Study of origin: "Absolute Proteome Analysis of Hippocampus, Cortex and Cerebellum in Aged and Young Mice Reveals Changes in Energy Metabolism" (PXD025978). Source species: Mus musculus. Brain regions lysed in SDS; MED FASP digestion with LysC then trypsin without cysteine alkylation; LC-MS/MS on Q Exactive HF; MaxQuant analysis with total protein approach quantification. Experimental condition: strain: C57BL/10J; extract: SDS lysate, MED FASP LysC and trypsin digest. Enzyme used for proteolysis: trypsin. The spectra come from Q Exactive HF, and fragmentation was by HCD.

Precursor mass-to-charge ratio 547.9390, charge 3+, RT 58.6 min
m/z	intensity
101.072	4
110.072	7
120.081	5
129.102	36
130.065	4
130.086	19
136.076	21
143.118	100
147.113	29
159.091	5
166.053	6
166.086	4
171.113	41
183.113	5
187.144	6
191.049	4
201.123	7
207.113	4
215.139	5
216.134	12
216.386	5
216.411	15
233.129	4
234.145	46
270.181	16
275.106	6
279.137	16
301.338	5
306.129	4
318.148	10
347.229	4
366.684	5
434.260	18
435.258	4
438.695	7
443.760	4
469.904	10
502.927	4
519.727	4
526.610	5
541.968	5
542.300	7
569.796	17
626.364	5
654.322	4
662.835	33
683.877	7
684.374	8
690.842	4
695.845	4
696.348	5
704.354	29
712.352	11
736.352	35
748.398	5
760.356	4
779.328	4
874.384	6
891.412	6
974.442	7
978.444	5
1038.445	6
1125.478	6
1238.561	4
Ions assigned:
m/z 147.113: y1
m/z 234.145: y2
m/z 347.229: y3
m/z 434.260: y4
m/z 712.352: y6
m/z 569.796: y10 2+
m/z 662.835: y11 2+
m/z 736.352: y12 2+
m/z 171.113: b2
m/z 318.148: b3
m/z 129.102: y1-H2O
m/z 130.086: y1-NH3
m/z 216.134: y2-H2O
m/z 654.322: y11-NH3 2+
m/z 704.354: y12-CH4SO 2+
m/z 143.118: a2
m/z 526.610: precursor-CH4SO 3+
m/z 183.113: int SI-H2O
m/z 201.123: int SI
m/z 136.076: imm. Y
m/z 159.091: imm. W
Likeliest peptide: AVM[Oxidation]WGRNVYDSISK
Probability: 99%
Mods: oxidation on M3; Precursor mass error: -1.8 ppm; Matched intensity: 66%; Bonds covered: 8 of 13; Neutral mass: 1640.795 Da